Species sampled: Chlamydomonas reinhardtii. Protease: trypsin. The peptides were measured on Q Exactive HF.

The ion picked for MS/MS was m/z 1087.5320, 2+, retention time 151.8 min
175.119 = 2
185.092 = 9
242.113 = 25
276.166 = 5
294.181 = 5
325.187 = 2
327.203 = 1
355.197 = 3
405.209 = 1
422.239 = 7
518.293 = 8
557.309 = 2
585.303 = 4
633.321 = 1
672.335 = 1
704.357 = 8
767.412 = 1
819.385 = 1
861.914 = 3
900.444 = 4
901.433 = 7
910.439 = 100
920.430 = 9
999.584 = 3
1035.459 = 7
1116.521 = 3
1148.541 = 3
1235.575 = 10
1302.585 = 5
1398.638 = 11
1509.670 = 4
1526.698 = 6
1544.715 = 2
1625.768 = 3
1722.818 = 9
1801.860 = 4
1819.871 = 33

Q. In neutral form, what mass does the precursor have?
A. 2173.049 Da, from (m/z − 1.00728) × 2.

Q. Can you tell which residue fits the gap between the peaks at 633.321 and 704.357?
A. The step is 71.036; alanine (A) has residue mass 71.037 and matches it.

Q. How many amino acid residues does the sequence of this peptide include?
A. The peptide has 20 residues.

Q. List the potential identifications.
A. [Acetyl]-AAGLPPVQYSIDTDADLETR (confidence 99%)

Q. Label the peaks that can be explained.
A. 910.439: y16 2+, 1819.871: y16, 242.113: b3, 1398.638: y12, 1235.575: y11, 185.092: b2, 1722.818: y15, 920.430: y8, 518.293: y4, 704.357: y6, 422.239: internal-PPVQ, 1035.459: y9, 901.433: y16-H2O 2+, 1526.698: y13, 294.181: internal-PPV, 276.166: y2, 1509.670: y13-NH3, 1801.860: y16-H2O, 585.303: internal-PPVQY, 1148.541: y10, 355.197: b4, 861.914: y15 2+, 1625.768: y14, 325.187: internal-PVQ, 175.119: y1, 327.203: a4, 819.385: y7, 672.335: internal-PPVQYS, 405.209: y3, 633.321: y5

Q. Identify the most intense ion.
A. m/z 910.439 is labelled y16 2+, which refers to the last 16 residues (PPVQYSIDTDADLETR), charge 2+.

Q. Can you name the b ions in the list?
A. b2, b3 and b4.

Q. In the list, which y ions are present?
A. y1, y2, y3, y4, y5, y6, y7, y8, y9, y10, y11, y12, y13, y14, y15 and y16.

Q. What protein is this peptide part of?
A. Dynein 16 kDa light chain, flagellar outer arm (Q39592), residues 2 to 21.